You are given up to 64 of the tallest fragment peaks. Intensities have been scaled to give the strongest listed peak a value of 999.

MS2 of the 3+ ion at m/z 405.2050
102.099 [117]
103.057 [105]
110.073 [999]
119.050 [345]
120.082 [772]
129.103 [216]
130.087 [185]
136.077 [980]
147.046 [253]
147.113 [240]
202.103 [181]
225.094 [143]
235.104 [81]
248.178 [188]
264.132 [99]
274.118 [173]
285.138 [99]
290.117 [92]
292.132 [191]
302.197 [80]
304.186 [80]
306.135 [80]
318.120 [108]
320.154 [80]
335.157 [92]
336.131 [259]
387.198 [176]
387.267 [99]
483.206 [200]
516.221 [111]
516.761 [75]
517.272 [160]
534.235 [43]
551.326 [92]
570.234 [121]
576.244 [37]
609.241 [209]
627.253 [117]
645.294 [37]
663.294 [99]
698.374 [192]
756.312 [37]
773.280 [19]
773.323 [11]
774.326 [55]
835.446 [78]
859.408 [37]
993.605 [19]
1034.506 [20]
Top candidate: YQSHFSGFIK 0.98
Modified residues: none
Calculated mass: 1212.5928 Da
Mass error: +0.3 ppm
Share of listed intensity explained: 54%
Cleavages seen: 5 of 9
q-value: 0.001
Measured neutral mass: 1212.593 Da
Stretches of unproven order: Y1-Q2, S6-I9
Assigned peaks:
* 110.073 = Imm-H
* 120.082 = Imm-F
* 129.103 = y1-H2O+
* 130.087 = y1-NH3+
* 136.077 = Imm-Y
* 147.113 = y1+
* 264.132 = a2+
* 274.118 = b2-H2O+
* 292.132 = b2+
* 516.221 = b4+
* 516.761 = y9-H2O++
* 551.326 = y5+
* 663.294 = b5+
* 698.374 = y6+
* 835.446 = y7+

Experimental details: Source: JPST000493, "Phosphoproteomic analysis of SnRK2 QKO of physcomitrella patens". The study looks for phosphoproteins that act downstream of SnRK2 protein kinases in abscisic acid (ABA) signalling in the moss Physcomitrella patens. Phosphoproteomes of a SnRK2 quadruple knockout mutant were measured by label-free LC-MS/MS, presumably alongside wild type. Recorded for this sample: organism: Physcomitrella patens. The protein sample was treated with trypsin for digestion. Spectrometer: TripleTOF 5600.